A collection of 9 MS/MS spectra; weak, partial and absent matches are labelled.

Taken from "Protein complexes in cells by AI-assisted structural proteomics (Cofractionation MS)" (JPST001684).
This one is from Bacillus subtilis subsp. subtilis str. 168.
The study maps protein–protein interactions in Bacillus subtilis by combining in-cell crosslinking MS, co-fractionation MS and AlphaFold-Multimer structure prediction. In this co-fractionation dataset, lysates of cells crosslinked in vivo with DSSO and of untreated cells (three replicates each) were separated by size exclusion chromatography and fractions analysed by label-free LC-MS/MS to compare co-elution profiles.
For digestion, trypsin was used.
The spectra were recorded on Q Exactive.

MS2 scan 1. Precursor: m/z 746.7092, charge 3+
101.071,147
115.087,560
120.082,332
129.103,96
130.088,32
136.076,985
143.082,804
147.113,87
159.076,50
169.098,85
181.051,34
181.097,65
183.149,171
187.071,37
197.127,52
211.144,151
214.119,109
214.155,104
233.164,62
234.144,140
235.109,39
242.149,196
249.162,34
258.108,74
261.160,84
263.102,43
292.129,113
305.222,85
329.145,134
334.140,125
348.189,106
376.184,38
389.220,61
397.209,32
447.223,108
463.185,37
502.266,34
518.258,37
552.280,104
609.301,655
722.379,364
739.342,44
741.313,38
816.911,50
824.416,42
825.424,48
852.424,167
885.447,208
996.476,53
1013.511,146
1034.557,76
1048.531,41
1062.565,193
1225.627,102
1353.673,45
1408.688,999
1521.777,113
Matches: none found
Observed mass: 2237.106 Da

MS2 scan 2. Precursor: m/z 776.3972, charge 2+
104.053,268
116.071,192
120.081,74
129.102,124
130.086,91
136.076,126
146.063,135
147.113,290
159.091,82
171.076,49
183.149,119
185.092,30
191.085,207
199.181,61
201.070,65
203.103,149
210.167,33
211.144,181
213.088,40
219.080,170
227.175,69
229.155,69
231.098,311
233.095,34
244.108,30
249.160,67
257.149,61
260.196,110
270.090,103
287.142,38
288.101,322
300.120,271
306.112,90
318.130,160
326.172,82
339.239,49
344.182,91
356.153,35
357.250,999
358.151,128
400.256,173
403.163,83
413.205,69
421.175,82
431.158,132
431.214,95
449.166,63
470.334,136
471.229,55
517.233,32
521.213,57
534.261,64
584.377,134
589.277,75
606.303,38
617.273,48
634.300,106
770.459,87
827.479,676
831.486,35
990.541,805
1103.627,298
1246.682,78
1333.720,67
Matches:
- MSSE(+14.02)LYGWNLPLK (high)
Chemical formula: C72H110N16O20S | Explained intensity: 81% | Cleavages seen: 11 of 12 | Observed mass: 1550.780 Da
Peaks accounted for: y1 at 147.11, y2 at 260.20, y3 at 357.25, y4 at 470.33, y5 at 584.38, y6 at 770.46, y7 at 827.48, y8 at 990.54, y9 at 1103.63, y10 at 1246.68, y11 at 1333.72, b2 at 219.08, b3 at 306.11, b4 at 449.17, y1-H2O at 129.10, y1-NH3 at 130.09, y3-H2O at 339.24, b2-H2O at 201.07, b3-H2O at 288.10, b4-H2O at 431.16, a2 at 191.09, a4 at 421.18, int LP-CO at 183.15, int SE(+14.02)-CO at 203.10, int LP at 211.14, int SE(+14.02)-H2O at 213.09, int E(+14.02)L-CO at 229.16, int SE(+14.02) at 231.10, int GW at 244.11, int E(+14.02)L at 257.15, int SSE(+14.02)-H2O at 300.12, int SSE(+14.02) at 318.13, int SE(+14.02)L-H2O at 326.17, int SE(+14.02)L at 344.18, int GWN at 358.15, int SSE(+14.02)L at 431.21, int YGWN at 521.21, Imm-M at 104.05, Imm-Y at 136.08, Imm-W at 159.09

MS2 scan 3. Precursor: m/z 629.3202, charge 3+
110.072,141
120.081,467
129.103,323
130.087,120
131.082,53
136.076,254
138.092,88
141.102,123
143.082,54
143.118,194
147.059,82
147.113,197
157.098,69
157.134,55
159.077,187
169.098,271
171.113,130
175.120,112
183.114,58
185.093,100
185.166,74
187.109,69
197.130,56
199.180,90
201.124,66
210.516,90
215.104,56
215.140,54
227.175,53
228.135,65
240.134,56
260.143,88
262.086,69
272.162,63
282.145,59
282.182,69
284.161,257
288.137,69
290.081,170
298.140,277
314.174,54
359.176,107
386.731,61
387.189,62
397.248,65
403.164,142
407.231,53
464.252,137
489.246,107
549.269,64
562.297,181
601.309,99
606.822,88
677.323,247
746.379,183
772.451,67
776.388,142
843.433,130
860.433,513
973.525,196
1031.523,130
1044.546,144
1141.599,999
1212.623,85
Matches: unidentified
Observed mass: 1884.939 Da

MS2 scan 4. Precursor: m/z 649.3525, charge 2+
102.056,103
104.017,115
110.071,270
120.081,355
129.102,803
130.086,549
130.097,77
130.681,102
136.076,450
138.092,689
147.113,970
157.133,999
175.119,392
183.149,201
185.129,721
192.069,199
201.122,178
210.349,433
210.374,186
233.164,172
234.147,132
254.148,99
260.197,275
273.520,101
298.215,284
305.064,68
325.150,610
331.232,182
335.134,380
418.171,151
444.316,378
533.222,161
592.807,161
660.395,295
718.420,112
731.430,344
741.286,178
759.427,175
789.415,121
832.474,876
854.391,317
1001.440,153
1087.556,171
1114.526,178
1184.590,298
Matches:
- LPN(-17.03)GTTATDLALK (moderate)
Observed mass: 1296.690 Da
Peaks accounted for: y1 at 147.11, y2 at 260.20, y3 at 331.23, y4 at 444.32, y6 at 660.40, y7 at 731.43, y8 at 832.47, y11 at 1087.56, y12^2 at 592.81, b9 at 854.39, y1-H2O at 129.10, y1-NH3 at 130.09, a2 at 183.15

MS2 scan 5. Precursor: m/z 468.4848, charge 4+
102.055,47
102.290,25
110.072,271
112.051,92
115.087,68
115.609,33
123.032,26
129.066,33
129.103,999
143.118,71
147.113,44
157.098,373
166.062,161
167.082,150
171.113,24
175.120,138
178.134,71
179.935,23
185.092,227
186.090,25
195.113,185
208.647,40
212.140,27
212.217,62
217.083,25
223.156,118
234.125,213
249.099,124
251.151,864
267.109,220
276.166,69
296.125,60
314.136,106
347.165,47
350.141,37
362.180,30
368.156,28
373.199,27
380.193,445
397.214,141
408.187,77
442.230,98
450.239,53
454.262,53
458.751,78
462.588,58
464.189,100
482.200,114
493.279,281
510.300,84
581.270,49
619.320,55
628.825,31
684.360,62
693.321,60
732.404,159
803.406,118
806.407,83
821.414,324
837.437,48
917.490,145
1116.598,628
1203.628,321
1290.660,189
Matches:
- EHTNVSSPQ[+0.9840]KRGVC[+71.0371]TR (high)
Observed mass: 1869.910 Da
Peaks accounted for: y1 at 175.12, y2 at 276.17, y9 at 1116.60, y10 at 1203.63, y11 at 1290.66, b2 at 267.11, b3 at 368.16, b4 at 482.20, b5 at 581.27, b2-H2O at 249.10, b3-H2O at 350.14, b4-H2O at 464.19, a1 at 102.06, int SPQ[+0.9840]-H2O at 296.13, int SPQ[+0.9840] at 314.14, int SPQ[+0.9840]K at 442.23, Imm-H at 110.07

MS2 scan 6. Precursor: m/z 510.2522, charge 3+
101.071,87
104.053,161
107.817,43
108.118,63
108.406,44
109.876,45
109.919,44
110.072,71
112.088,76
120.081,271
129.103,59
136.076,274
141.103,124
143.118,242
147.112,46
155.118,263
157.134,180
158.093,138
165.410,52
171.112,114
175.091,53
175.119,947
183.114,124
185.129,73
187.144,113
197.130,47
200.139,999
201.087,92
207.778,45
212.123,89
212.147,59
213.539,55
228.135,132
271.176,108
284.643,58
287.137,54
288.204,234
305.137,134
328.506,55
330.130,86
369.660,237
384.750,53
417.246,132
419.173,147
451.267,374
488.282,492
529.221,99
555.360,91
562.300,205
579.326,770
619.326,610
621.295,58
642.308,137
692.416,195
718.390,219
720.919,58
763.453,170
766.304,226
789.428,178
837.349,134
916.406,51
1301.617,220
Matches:
- NISNGLEAIQYLR with a calcium ion in place of two protons (+37.947 Da) (unlocalised) (high)
Observed mass: 1527.735 Da
Peaks accounted for: y1 at 175.12, y2 at 288.20, y3 at 451.27, y4 at 579.33, y5 at 692.42, y6 at 763.45, y11 at 1301.62, b2 at 228.14, b7 at 766.30, b8 at 837.35, y1-NH3 at 158.09, y2-NH3 at 271.18, y4-NH3 at 562.30, y11-H2O^2 at 642.31, a2 at 200.14, int GL-CO at 143.12, int AI-CO at 157.13, int GL at 171.11, int AI at 185.13, Imm-Q at 101.07, Imm-R-NH3 at 112.09, Imm-Y at 136.08

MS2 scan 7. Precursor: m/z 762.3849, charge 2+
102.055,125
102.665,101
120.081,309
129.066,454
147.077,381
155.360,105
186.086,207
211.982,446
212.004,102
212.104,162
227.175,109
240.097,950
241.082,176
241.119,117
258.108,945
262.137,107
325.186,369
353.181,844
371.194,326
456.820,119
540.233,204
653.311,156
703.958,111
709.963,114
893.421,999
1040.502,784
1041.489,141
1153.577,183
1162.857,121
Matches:
- EQLIFPE(+14.02)IDYDK (high)
Chemical formula: C71H106N14O23 | Explained intensity: 68% | Cleavages seen: 7 of 11 | Observed mass: 1522.755 Da
Peaks accounted for: y2 at 262.14, y4 at 540.23, y5 at 653.31, y7 at 893.42, y8 at 1040.50, y9 at 1153.58, b2 at 258.11, b3 at 371.19, b2-H2O at 240.10, b2-NH3 at 241.08, b3-H2O at 353.18, a1 at 102.06, int LI at 227.18, int PE(+14.02) at 241.12, Imm-F at 120.08

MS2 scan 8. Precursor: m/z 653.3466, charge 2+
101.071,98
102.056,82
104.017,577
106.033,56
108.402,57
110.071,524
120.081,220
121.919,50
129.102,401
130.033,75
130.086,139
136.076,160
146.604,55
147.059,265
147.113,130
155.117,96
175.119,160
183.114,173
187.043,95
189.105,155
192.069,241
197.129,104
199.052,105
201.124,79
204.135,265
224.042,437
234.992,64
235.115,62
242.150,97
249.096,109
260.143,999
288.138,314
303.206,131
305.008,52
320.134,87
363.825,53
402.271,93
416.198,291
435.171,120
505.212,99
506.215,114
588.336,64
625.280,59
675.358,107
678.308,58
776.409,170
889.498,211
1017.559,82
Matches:
- C[+71.0371]LQLTSADVVGK as its M+1 isotope (high)
Observed mass: 1304.679 Da (M+1 peak)
Peaks accounted for: y1 at 147.11, y2 at 204.14, y3 at 303.21, y4 at 402.27, y6 at 588.34, y8 at 776.41, y9 at 889.50, y10 at 1017.56, b2 at 288.14, b3 at 416.20, y1-H2O at 129.10, y1-NH3 at 130.09, a1 at 147.06, a2 at 260.14, Imm-Q at 101.07

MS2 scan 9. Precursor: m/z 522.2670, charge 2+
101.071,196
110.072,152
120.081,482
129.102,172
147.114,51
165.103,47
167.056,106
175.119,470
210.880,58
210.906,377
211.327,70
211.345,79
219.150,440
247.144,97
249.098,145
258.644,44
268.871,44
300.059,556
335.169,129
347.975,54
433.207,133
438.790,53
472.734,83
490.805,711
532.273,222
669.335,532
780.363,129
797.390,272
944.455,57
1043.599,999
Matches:
- VFQHVE(+14.02)DR (low)
- VFQHVED(+14.02)R (very low)
Positional isomers that this scan does not fully resolve.
Observed mass: 1042.519 Da
Peaks accounted for for the leading candidate: y1 at 175.12, y3 at 433.21, y4 at 532.27, y5 at 669.34, y5^2 at 335.17, y6 at 797.39, y7 at 944.46, y7^2 at 472.73, b2 at 247.14, y6-NH3 at 780.36, a2 at 219.15, Imm-Q at 101.07, Imm-H at 110.07, Imm-F at 120.08